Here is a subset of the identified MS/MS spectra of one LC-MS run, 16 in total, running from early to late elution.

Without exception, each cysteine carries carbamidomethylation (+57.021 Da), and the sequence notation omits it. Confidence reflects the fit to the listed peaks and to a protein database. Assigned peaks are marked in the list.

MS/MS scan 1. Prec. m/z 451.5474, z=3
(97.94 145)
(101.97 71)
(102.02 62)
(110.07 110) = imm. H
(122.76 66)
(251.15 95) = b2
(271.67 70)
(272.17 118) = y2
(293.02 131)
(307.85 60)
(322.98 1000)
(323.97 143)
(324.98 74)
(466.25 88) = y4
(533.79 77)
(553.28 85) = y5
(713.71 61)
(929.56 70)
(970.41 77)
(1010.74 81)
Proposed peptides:
- IHCFNQSGHPR (confidence 90%)
Elemental formula: C57H85N21O16S; Precursor mass error: -0.0 ppm; Explained intensity: 18%; Bonds covered: 4 of 10; Protein: UTP--glucose-1-phosphate uridylyltransferase (NEMVEDRAFT_v1g178554, A7RIW3); Observed mass: 1351.620 Da

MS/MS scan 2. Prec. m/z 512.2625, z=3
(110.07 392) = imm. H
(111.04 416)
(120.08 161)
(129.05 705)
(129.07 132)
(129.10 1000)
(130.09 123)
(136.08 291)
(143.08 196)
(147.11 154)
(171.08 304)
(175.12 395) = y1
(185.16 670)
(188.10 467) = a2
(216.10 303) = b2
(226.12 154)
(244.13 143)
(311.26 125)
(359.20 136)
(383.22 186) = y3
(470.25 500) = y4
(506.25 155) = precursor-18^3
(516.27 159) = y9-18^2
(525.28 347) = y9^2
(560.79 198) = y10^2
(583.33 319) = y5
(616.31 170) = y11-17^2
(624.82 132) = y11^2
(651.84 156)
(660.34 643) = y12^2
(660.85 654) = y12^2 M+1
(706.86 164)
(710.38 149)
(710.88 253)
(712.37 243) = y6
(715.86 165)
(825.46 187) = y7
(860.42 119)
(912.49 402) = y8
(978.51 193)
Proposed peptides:
- NTAQAHSLELSAHR (confidence 99%)
Elemental formula: C63H103N23O22; Precursor mass error: +0.6 ppm; Explained intensity: 50%; Bonds covered: 11 of 13; Protein: Replication factor C subunit 3 (NEMVEDRAFT_v1g166966, A7S695); Observed mass: 1533.766 Da

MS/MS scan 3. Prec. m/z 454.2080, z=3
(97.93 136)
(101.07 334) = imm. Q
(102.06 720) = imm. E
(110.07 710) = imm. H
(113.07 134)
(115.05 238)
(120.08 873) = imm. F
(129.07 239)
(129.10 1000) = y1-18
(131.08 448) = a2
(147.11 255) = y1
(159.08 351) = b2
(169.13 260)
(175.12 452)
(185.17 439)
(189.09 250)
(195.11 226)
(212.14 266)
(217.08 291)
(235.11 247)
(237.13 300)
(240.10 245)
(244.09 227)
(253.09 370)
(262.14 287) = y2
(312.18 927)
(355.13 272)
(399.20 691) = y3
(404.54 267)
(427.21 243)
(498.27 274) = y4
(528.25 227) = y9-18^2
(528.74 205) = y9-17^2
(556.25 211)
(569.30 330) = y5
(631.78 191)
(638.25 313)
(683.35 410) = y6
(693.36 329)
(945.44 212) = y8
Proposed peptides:
- ASEQDFNAVHDK (confidence 99%)
Elemental formula: C57H85N17O22; Precursor mass error: -2.4 ppm; Explained intensity: 51%; Bonds covered: 8 of 11; Protein: Lysine--tRNA ligase (NEMVEDRAFT_v1g228574, A7RR97); Observed mass: 1359.602 Da

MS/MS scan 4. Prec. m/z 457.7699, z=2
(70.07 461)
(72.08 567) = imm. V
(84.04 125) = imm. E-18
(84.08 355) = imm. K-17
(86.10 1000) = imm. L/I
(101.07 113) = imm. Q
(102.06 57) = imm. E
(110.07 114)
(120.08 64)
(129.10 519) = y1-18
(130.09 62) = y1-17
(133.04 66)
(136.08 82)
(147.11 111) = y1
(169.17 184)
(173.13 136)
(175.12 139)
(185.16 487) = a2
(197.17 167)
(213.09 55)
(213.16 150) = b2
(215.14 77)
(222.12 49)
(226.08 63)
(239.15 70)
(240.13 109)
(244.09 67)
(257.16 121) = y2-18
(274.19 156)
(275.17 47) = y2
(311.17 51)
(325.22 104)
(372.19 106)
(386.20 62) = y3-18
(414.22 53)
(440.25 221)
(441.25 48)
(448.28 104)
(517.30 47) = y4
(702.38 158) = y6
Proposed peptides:
- VLGQIEQK (confidence 99%)
Elemental formula: C40H71N11O13; Precursor mass error: +2.1 ppm; Explained intensity: 59%; Bonds covered: 4 of 7; Protein: Uncharacterized protein (NEMVEDRAFT_v1g233881, A7RFJ9); Observed mass: 913.525 Da

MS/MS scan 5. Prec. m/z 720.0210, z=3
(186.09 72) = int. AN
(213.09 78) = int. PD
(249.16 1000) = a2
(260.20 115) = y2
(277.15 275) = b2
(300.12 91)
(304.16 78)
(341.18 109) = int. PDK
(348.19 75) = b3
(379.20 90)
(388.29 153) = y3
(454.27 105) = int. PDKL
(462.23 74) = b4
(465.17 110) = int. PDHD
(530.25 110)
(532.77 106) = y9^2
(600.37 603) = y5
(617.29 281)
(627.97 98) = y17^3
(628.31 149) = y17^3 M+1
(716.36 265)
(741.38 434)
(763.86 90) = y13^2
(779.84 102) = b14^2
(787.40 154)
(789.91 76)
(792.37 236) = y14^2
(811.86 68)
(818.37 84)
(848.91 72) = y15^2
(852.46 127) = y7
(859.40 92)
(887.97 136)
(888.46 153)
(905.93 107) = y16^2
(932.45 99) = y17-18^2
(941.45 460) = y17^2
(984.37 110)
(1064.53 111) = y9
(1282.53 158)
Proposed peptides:
- YIANLGHGMHPDHDPDKLK (confidence 99%)
Elemental formula: C95H144N28O28S; Precursor mass error: -0.6 ppm; Explained intensity: 66%; Bonds covered: 10 of 18; Protein: Uroporphyrinogen decarboxylase (NEMVEDRAFT_v1g190553, A7SJQ0); Observed mass: 2157.041 Da

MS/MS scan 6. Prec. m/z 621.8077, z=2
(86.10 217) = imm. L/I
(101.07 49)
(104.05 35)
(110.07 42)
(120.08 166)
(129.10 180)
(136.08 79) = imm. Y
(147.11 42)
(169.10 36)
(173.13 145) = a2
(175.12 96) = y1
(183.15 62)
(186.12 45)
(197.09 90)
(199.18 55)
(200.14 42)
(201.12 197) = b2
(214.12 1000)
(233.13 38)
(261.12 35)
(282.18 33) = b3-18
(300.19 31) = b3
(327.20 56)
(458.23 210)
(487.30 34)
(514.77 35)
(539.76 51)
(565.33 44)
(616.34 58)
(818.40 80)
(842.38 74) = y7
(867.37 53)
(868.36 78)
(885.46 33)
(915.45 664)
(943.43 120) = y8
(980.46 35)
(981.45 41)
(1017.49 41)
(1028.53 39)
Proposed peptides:
- SLVTGSSIYCR (confidence 90%)
Elemental formula: C52H87N15O18S; Precursor mass error: -5.3 ppm; Explained intensity: 22%; Bonds covered: 4 of 10; Protein: Spartin (NEMVEDRAFT_v1g240041, A7RQX2); Observed mass: 1241.601 Da

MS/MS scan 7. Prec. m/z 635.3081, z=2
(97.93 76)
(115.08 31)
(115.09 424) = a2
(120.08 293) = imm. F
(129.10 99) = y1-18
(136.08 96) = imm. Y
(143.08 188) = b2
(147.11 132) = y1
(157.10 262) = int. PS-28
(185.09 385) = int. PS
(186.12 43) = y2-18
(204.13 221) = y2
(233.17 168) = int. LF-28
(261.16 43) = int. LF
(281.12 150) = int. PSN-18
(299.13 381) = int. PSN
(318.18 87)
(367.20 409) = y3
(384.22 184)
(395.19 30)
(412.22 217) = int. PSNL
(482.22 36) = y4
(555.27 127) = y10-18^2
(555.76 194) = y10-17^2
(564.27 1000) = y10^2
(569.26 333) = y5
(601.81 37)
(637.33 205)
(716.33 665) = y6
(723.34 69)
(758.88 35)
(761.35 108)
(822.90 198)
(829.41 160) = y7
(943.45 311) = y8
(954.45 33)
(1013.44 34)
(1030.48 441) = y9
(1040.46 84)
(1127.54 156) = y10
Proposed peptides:
- AAPSNLFSDYGK (confidence 99%)
Elemental formula: C57H84N14O19; Precursor mass error: -1.6 ppm; Explained intensity: 85%; Bonds covered: 10 of 11; Protein: Histidine kinase/HSP90-like ATPase domain-containing protein (NEMVEDRAFT_v1g181671, A7RT97); Observed mass: 1268.602 Da

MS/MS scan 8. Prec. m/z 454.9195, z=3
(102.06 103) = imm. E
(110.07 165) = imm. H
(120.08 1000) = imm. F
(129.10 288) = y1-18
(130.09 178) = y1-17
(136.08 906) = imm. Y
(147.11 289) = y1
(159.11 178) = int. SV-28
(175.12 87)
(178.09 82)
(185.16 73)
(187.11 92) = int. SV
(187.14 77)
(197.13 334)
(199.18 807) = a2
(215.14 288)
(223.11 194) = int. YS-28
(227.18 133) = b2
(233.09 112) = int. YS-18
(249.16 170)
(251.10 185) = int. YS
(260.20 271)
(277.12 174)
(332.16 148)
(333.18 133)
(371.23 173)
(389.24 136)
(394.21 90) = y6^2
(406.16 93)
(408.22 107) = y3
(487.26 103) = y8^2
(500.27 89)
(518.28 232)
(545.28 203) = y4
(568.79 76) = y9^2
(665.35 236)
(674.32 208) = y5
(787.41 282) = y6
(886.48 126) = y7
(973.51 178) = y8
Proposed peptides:
- IIYSVLEHNFK (confidence 99%)
Elemental formula: C65H99N15O17; Precursor mass error: +1.7 ppm; Explained intensity: 68%; Bonds covered: 8 of 10; Protein: Glycine--tRNA ligase (NEMVEDRAFT_v1g162025, A7RRU7); Observed mass: 1361.737 Da

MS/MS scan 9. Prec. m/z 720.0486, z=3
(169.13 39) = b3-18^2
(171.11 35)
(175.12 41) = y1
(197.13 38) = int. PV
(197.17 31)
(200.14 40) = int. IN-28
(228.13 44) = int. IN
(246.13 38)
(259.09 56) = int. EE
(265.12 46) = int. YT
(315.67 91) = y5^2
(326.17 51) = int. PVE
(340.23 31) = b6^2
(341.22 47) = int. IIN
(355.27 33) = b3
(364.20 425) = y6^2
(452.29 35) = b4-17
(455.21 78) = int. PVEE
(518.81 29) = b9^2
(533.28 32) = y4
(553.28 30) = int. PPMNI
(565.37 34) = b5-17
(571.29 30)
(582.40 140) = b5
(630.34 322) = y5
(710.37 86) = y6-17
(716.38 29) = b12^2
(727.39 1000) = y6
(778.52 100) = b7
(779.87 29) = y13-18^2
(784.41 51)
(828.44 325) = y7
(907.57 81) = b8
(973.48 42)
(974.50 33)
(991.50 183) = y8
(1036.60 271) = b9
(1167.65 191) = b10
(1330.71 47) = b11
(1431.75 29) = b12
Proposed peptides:
- KIINLPVEEMYTPPMNIR (confidence 99%)
Elemental formula: C97H160N24O27S2; Precursor mass error: -4.0 ppm; Explained intensity: 94%; Bonds covered: 12 of 17; Protein: C2 domain-containing protein (NEMVEDRAFT_v1g98802, A7RZG6); Observed mass: 2157.124 Da

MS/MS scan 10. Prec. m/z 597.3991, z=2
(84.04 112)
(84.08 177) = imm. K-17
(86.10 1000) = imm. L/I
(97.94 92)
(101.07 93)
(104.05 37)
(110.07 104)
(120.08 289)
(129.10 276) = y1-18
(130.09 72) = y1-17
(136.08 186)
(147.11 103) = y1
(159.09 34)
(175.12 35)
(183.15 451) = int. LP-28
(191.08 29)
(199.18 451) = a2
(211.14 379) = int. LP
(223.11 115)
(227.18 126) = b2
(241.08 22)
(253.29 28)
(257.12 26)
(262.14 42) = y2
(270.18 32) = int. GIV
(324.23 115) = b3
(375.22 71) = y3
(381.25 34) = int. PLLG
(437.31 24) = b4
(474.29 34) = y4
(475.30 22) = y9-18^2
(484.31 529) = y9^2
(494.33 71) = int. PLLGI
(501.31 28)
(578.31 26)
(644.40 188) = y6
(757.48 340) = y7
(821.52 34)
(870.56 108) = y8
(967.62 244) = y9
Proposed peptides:
- ILPLLGIVLDK (confidence 99%)
Elemental formula: C58H104N12O14; Precursor mass error: +3.5 ppm; Explained intensity: 79%; Bonds covered: 8 of 10; Protein: Uncharacterized protein (NEMVEDRAFT_v1g247432, A7SU74); Observed mass: 1192.784 Da

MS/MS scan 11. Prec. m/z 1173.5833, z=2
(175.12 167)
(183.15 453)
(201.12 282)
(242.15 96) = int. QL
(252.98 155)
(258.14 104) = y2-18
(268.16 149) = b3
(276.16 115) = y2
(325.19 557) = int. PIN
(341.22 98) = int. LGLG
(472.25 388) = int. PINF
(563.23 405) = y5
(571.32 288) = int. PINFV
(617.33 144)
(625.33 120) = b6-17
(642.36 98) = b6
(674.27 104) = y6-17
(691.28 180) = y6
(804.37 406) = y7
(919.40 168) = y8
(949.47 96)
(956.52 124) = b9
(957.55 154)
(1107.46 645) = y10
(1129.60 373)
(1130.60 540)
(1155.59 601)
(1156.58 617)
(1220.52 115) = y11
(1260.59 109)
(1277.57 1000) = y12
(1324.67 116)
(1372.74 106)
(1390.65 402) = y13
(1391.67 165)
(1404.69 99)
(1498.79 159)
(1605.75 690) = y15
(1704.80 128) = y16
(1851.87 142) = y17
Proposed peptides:
- GLPINFVSQLGLGMDIQGDDEK (confidence 99%)
Elemental formula: C102H164N26O35S; Precursor mass error: -2.2 ppm; Explained intensity: 60%; Bonds covered: 13 of 21; Protein: Bifunctional lysine-specific demethylase and histidyl-hydroxylase (NEMVEDRAFT_v1g216486, A7SRW4); Observed mass: 2345.152 Da

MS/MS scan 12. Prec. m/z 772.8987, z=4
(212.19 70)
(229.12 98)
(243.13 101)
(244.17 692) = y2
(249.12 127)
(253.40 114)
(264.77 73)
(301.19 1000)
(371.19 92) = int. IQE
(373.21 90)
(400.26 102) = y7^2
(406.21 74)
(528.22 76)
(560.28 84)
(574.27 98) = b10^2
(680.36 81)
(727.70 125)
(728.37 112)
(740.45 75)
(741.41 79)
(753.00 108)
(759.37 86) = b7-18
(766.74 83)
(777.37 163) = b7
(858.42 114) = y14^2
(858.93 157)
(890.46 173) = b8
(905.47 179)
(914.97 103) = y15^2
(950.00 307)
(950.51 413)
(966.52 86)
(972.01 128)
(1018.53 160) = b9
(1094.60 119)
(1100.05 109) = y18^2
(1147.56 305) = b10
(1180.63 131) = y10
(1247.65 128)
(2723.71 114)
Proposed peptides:
- KFLGEDSIQELIDFCLSYMSNIKIPK (confidence 90%)
Elemental formula: C140H222N32O42S2; Precursor mass error: -0.1 ppm; Explained intensity: 36%; Bonds covered: 9 of 25; Protein: Phosphomannomutase (NEMVEDRAFT_v1g159761, A7RKH5); Observed mass: 3087.566 Da

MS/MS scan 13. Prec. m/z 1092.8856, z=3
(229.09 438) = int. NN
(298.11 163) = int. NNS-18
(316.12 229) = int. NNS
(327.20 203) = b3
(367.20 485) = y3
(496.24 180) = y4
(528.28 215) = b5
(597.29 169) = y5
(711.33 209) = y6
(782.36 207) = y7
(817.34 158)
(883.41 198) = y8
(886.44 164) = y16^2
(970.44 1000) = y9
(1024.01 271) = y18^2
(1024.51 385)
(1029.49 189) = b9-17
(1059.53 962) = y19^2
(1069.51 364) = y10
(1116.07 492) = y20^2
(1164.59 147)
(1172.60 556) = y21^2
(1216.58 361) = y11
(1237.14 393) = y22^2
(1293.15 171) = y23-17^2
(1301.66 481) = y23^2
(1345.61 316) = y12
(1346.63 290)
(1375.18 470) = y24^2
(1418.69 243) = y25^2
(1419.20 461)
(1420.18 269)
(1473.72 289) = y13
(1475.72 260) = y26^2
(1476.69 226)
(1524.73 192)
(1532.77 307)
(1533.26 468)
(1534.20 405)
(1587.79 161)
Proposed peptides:
- LVNNSFEELIAFQNALKEFVSTANTEYGK (confidence 99%)
Elemental formula: C148H226N36O48; Precursor mass error: -0.0 ppm; Explained intensity: 74%; Bonds covered: 21 of 28; Protein: DNA replication licensing factor MCM3 (NEMVEDRAFT_v1g215383, A7SPE9); Observed mass: 3275.635 Da

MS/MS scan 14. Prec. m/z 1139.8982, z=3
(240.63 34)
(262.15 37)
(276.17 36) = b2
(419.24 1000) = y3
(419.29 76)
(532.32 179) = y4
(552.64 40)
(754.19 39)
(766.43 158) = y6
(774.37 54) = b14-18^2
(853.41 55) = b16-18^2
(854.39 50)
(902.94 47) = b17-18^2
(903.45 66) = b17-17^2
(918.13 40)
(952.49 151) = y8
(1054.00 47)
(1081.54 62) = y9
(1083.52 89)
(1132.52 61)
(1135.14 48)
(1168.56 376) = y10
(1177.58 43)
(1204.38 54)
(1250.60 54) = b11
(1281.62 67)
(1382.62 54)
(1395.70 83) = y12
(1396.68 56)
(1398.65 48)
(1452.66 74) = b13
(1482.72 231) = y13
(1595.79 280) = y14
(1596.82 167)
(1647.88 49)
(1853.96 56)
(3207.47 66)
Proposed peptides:
- FKEGCNINSSLMALGTVISNLSEGESFIPFR (confidence 90%)
Elemental formula: C150H237N39O48S2; Precursor mass error: -0.5 ppm; Explained intensity: 70%; Bonds covered: 12 of 30; Protein: Centromere-associated protein E (NEMVEDRAFT_v1g194682, A7SY31); Observed mass: 3416.673 Da

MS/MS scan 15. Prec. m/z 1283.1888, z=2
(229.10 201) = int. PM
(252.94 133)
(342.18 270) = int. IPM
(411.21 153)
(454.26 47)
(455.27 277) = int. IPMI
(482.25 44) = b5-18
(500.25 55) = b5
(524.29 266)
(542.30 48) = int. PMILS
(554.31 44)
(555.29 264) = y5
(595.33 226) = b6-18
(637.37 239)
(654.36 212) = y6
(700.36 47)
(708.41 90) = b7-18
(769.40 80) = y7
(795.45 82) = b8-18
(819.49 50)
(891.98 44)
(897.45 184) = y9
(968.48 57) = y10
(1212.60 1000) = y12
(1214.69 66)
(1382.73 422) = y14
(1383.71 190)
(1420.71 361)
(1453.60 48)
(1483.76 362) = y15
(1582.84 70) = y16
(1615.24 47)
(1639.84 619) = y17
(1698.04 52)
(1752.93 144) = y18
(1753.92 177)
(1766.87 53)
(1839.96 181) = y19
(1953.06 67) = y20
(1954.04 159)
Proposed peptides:
- ASIPMILSLGVTGLPFAGADVGGFFK (confidence 99%)
Elemental formula: C121H189N27O32S; Precursor mass error: -3.2 ppm; Explained intensity: 69%; Bonds covered: 14 of 25; Protein: Glucosidase II subunit alpha (NEMVEDRAFT_v1g238696, A7RJ81); Observed mass: 2564.363 Da

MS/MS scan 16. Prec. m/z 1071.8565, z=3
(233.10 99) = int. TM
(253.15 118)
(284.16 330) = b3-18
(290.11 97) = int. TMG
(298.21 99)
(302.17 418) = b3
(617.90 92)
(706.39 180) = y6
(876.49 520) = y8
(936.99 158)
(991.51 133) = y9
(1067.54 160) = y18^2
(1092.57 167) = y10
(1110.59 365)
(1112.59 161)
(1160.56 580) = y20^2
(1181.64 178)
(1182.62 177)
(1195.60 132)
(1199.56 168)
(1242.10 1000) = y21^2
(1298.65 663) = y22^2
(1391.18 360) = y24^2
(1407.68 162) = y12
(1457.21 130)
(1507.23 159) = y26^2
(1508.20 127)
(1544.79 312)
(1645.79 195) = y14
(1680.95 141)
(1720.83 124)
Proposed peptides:
- SITMGQLYGEFDLLTHEWTDGILSSMIR (confidence 90%)
Elemental formula: C143H221N35O45S2; Precursor mass error: -1.4 ppm; Explained intensity: 68%; Bonds covered: 13 of 27; Protein: Dynein heavy chain 1, axonemal (NEMVEDRAFT_v1g60046, A7S0X9); Observed mass: 3212.548 Da

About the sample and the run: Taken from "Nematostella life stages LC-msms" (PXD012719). The biological material was derived from Nematostella vectensis. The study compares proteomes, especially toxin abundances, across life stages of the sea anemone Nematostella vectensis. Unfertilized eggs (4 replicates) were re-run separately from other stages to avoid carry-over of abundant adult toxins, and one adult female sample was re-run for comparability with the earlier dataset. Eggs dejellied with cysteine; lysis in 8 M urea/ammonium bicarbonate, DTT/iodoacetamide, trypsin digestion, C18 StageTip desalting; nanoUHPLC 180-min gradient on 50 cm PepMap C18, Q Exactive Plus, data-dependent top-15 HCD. Enzymatic digestion was performed using trypsin. The method of fragmentation was HCD.